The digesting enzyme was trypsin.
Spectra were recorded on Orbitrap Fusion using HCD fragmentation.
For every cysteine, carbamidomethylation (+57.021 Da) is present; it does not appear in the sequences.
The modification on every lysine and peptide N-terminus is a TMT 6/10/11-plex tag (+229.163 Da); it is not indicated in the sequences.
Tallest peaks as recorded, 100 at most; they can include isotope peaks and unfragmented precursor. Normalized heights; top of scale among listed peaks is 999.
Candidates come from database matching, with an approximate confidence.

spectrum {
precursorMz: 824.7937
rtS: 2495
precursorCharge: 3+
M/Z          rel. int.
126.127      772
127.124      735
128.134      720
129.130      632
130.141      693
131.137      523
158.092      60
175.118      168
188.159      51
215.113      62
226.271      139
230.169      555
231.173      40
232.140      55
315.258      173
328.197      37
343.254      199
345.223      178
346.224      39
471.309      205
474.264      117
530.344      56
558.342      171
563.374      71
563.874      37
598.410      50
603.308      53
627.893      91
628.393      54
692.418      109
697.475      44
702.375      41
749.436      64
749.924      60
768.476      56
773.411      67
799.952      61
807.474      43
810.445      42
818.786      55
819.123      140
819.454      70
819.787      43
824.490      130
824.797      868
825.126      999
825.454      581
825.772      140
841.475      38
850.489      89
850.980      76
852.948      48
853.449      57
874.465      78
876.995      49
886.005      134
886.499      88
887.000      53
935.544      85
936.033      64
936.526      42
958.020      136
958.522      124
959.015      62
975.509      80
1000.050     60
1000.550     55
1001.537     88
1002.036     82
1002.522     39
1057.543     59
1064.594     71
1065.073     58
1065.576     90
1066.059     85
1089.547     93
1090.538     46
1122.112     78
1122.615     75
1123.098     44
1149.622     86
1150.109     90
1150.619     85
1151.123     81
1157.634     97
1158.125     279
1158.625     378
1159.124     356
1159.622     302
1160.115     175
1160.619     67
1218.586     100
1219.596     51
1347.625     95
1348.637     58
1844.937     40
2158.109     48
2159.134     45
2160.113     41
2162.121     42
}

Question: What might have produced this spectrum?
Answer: LQSPIKEENTTAVEEIGR, confident, 99%

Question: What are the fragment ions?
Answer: 126.127 reporter ion | 127.124 reporter ion | 128.134 reporter ion | 129.130 reporter ion | 130.141 reporter ion | 131.137 reporter ion | 158.092 y1-NH3 | 175.118 y1 | 215.113 y2-NH3 | 230.169 cleaved tag | 231.173 cleaved tag iso1 | 232.140 y2 | 315.258 a1 | 328.197 y3-NH3 | 343.254 b1 | 345.223 y3 | 346.224 y3 iso1 | 471.309 b2 | 474.264 y4 | 530.344 a3 | 558.342 b3 | 563.374 b6^2 | 563.874 b6^2 iso1 | 603.308 y5 | 627.893 b7^2 | 628.393 b7^2 iso1 | 692.418 b8^2 | 702.375 y6 | 749.436 b9^2 | 768.476 b5 | 773.411 y7 | 799.952 b10^2 | 818.786 prec-H2O^3 | 819.123 prec-NH3^3 | 819.454 prec-NH3^3 iso1 | 819.787 prec-NH3^3 iso2 | 824.797 prec^3 | 825.126 prec^3 iso1 | 825.454 prec^3 iso2 | 841.475 b11-H2O^2 | 850.489 b11^2 | 852.948 y13^2 | 853.449 y13^2 iso1 | 874.465 y8 | 876.995 b12-H2O^2 | 886.005 b12^2 | 935.544 b13^2 | 958.020 y15^2 | 958.522 y15^2 iso1 | 959.015 y15^2 iso2 | 975.509 y9 | 1000.050 b14^2 | 1000.550 b14^2 iso1 | 1001.537 y16^2 | 1002.036 y16^2 iso1 | 1064.594 b15^2 | 1065.576 y17^2 | 1089.547 y10 | 1149.622 b17^2 | 1218.586 y11 | 1219.596 y11 iso1 | 1347.625 y12 | 1348.637 y12 iso1